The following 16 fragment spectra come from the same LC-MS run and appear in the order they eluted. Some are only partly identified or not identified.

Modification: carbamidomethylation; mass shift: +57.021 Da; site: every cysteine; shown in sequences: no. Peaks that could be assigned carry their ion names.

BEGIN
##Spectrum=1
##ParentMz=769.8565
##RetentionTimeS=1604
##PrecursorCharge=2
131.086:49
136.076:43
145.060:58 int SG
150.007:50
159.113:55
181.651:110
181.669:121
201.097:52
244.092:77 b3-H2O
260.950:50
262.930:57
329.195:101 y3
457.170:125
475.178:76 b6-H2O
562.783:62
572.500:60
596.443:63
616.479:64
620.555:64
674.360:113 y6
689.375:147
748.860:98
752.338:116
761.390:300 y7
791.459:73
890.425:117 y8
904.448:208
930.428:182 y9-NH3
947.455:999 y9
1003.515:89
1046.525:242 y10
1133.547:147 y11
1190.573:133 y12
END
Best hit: SSSSGSVGESSSK(+43.01)GPR [0.90]

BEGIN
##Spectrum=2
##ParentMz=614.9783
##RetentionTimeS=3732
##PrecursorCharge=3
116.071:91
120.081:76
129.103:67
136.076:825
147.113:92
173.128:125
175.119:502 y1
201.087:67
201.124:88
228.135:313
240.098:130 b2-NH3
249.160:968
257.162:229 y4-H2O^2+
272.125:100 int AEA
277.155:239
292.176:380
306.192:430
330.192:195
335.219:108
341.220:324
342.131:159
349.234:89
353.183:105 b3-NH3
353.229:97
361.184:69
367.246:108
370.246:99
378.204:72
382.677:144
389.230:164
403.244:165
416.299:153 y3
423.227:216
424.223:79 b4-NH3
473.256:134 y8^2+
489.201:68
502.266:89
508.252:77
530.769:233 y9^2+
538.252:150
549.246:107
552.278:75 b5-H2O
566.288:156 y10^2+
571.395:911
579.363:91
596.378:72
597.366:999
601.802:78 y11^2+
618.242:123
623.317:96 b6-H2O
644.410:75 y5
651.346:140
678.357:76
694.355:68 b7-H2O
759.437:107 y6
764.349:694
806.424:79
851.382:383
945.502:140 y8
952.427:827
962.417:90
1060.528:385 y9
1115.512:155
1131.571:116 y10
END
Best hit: QQLAEAAAN(+0.98)GEDIDKLR [0.99]

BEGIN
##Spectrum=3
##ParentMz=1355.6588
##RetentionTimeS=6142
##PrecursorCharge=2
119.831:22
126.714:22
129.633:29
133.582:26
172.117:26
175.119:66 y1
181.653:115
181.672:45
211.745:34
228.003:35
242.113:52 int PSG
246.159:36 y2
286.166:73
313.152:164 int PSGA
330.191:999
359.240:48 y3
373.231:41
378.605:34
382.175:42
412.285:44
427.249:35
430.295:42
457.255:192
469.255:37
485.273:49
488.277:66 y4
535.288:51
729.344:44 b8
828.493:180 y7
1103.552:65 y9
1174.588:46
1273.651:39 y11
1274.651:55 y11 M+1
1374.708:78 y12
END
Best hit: ITDPSGASLAYSGDTGICDQLVELAR selected as M+1 [0.90]

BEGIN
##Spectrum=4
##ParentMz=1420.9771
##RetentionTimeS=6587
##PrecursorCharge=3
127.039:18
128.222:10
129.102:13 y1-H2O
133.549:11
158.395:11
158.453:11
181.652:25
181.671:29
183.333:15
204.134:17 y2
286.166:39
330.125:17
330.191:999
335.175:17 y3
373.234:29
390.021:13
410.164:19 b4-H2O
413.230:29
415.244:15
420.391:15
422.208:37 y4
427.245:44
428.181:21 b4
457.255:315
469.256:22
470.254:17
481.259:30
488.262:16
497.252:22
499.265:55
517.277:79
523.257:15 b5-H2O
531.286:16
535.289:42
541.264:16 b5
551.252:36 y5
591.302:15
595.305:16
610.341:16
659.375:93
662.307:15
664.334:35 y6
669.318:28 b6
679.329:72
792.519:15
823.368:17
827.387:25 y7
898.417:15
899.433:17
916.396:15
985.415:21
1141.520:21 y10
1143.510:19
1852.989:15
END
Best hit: PDNTIQWDKDADGIVTLTMDDPSGSTNVMNEAYIESMGK selected as M+2 [0.85]; none of these [0.15]

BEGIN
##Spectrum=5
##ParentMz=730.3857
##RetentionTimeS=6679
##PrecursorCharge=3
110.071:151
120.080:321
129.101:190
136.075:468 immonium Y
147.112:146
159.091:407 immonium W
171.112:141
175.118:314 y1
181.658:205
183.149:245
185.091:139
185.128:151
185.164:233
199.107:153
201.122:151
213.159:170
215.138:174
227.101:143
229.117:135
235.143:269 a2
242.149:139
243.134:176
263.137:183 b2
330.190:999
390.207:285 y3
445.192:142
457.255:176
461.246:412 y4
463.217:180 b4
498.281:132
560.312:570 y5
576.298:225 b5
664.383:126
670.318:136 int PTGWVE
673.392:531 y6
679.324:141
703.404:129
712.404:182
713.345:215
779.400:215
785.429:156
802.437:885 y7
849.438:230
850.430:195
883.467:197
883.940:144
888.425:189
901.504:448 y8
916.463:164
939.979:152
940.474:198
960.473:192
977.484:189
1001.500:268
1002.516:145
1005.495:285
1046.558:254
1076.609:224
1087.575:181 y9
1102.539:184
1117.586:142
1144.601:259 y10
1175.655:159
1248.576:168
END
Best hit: VYAEIVGNPTGWVEIVASQR selected as M+1 [0.99]

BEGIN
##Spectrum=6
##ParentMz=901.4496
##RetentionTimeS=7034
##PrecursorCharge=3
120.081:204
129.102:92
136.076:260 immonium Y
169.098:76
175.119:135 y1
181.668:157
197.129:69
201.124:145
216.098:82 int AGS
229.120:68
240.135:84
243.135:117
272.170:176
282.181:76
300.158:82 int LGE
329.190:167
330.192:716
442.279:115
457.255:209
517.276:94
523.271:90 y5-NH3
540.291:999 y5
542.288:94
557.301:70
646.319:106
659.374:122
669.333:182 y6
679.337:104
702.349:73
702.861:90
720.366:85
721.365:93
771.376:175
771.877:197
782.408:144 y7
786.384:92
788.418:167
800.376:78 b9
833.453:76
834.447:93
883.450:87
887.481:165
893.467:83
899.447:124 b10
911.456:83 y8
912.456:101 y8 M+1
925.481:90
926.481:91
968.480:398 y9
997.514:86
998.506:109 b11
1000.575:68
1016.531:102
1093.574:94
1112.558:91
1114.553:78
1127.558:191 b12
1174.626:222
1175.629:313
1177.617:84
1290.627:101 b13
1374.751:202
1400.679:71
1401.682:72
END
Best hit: IAGSPDTSAVVEYLESLGELEPPGNR selected as M+2 [0.90]

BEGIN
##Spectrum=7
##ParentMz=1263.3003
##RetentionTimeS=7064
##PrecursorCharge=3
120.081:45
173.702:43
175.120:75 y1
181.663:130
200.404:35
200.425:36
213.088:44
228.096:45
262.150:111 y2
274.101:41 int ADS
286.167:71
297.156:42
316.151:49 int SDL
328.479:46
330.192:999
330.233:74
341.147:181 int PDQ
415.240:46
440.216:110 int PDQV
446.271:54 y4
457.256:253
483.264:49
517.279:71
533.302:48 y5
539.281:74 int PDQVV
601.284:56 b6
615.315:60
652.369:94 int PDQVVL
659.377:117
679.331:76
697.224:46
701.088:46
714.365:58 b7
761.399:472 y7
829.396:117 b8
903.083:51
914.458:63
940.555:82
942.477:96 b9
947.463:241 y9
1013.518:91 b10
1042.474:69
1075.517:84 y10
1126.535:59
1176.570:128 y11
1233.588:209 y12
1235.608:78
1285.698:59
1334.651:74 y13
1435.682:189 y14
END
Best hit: VADSDLIDIAAAETMAPDQVVLITTGTQGEPMSALSR selected as M+1 [0.90]

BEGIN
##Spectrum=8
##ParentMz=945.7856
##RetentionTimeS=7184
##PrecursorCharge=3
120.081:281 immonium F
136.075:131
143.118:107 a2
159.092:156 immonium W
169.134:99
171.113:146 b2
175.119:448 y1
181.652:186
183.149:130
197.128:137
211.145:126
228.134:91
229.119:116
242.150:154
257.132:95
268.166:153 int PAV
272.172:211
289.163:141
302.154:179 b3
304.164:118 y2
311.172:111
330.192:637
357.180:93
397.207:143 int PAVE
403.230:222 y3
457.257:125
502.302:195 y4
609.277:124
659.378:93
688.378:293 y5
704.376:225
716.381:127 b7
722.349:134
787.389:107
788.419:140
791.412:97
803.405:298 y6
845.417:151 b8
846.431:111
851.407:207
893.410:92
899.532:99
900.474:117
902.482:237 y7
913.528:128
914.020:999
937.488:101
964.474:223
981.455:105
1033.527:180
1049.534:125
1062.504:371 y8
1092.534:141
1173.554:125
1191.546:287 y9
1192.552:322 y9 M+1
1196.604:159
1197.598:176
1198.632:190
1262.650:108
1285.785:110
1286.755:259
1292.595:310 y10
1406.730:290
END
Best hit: VAMFPAVEPDDVSALTECVDWVVER selected as M+1 [0.99]

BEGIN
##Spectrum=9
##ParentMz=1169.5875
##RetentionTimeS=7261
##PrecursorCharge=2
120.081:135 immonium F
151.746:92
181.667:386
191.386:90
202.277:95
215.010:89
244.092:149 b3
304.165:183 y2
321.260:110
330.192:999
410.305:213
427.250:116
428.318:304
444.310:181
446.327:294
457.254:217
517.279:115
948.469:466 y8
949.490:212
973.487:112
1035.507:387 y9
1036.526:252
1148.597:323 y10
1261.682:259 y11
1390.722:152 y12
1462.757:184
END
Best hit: AGDVGAYELAELLSPSLFAEER selected as M+1 [0.90]

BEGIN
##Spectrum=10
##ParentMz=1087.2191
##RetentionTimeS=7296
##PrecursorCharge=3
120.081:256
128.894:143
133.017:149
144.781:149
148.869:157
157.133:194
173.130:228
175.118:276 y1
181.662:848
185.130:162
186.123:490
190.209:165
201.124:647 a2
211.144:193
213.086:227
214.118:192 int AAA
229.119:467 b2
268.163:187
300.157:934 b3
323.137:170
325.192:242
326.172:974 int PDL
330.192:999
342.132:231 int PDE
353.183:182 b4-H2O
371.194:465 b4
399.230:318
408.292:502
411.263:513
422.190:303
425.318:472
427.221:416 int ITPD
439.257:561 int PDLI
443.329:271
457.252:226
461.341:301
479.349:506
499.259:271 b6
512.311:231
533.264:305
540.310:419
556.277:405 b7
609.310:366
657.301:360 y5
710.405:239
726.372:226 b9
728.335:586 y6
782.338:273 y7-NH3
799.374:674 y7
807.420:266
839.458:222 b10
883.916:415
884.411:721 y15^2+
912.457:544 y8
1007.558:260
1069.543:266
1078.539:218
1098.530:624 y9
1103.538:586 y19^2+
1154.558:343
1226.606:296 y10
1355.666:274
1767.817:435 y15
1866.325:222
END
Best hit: DLAAAGGLGLITPDLIPDEAQ(+0.98)QWLAASEEHR selected as M+1 [0.80]; DLAAAGGLGLITPDLIPDEAQQ(+0.98)WLAASEEHR selected as M+1 [0.05]

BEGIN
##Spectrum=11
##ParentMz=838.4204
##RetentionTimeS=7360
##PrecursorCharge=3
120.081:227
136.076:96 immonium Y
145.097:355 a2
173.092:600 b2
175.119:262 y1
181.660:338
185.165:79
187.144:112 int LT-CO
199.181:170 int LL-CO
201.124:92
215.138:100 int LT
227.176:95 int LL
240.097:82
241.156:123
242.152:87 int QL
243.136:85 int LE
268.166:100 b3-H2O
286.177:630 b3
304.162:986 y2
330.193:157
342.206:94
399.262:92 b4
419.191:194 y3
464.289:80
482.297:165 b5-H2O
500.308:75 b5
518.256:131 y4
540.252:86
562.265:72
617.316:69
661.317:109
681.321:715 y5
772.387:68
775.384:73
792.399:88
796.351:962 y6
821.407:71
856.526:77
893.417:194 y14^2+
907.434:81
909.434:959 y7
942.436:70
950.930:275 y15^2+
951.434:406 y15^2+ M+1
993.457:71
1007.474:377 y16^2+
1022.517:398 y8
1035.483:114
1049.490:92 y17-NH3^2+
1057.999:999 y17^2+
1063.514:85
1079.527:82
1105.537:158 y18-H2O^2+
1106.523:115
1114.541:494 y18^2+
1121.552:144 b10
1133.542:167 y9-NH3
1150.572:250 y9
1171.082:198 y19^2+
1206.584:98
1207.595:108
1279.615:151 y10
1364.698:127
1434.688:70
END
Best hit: TALLTIDQDQLEQLLDYVDER and a sodium ion in place of a proton (+21.982 Da), position not fixed by the fragments [0.90]

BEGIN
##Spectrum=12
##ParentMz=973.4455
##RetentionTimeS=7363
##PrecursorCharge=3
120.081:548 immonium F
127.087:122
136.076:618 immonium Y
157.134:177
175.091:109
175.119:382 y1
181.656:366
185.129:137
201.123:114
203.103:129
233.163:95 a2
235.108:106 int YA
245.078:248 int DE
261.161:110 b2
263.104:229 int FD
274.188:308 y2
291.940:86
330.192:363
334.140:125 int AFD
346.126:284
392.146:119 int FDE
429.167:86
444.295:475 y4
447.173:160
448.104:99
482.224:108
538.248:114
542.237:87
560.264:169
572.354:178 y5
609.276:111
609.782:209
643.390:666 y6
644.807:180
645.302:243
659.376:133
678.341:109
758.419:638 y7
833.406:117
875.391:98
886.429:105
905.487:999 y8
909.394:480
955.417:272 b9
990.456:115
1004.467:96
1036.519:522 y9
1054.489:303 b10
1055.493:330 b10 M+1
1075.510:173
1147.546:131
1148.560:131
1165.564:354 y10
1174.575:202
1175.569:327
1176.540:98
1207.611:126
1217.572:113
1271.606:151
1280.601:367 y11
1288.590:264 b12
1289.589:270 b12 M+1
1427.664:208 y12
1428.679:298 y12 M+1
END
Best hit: IFGGYNTSDVYAMAFDEMFDAQGIVR selected as M+1 [0.99]

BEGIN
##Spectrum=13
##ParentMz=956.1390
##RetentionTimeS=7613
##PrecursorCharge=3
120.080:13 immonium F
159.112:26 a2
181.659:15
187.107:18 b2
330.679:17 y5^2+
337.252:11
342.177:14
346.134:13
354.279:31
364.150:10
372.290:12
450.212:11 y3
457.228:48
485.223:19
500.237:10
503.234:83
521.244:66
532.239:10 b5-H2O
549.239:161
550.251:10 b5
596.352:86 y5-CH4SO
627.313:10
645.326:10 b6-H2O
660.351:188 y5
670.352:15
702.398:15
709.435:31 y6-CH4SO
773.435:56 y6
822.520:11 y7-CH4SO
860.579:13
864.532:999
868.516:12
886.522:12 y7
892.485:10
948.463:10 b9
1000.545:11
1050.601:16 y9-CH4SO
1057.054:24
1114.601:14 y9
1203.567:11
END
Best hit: SVFDTLDGIDVMTEDINNLLPLM(+15.99)QR selected as M+1 [0.90]

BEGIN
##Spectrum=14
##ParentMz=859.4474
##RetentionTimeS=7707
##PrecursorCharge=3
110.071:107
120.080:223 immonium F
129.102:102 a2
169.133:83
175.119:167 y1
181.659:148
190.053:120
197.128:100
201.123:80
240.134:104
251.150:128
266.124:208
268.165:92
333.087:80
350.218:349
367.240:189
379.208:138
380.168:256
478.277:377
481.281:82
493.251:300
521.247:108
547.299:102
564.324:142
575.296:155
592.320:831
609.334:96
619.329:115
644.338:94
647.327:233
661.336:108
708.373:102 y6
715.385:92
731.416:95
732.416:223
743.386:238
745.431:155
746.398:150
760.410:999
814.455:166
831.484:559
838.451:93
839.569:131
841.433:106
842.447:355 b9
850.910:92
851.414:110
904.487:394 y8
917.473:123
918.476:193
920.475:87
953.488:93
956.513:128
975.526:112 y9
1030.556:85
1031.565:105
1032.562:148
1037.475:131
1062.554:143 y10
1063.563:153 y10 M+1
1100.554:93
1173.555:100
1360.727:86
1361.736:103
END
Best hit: GVAPDALFALLCGDLSAPVTFAVDR selected as M+1 [0.85]; none of these [0.15]

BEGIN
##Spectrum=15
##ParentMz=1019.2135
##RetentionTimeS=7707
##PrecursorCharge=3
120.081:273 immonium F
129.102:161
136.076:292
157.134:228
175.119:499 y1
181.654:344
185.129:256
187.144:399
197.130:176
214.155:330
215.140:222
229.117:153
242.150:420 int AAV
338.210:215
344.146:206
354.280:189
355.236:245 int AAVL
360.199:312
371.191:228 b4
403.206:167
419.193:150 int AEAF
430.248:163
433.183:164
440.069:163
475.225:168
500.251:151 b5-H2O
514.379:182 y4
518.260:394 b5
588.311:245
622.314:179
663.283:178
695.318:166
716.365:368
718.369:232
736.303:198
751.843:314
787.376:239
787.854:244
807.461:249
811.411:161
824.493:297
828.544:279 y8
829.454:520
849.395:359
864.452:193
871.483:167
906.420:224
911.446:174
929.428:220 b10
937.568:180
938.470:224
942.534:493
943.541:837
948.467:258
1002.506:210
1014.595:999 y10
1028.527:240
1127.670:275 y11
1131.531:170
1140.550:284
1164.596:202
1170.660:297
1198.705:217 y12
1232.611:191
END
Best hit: VAEAFPAN(+0.98)GATADTNAAVLAALGEGVSALLIR selected as M+1 [0.80]; none of these [0.20]

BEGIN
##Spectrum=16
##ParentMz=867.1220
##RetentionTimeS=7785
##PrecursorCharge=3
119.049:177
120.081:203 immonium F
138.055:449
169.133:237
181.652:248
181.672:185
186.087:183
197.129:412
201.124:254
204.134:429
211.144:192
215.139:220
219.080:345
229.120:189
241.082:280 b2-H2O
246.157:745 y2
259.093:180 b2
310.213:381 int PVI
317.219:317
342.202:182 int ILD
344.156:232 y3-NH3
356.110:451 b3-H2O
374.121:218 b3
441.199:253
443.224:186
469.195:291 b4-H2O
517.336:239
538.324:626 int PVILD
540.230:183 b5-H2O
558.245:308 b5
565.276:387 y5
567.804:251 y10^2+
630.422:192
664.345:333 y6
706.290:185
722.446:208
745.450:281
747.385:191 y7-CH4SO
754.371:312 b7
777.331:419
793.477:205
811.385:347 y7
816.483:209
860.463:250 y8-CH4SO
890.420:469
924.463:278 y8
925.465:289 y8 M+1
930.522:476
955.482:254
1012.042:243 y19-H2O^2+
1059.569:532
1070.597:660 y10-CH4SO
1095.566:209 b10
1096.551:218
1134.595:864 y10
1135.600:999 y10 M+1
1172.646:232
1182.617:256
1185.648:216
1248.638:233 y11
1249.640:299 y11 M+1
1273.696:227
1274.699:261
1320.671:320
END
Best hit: EEDLAPVILDLAANPLLM(+15.99)VFGDAR selected as M+1 [0.95]

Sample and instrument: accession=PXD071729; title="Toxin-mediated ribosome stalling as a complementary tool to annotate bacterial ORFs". The sample was obtained from Mycobacterium tuberculosis H37Rv. Digestion protease: trypsin. Recorded on Orbitrap Eclipse.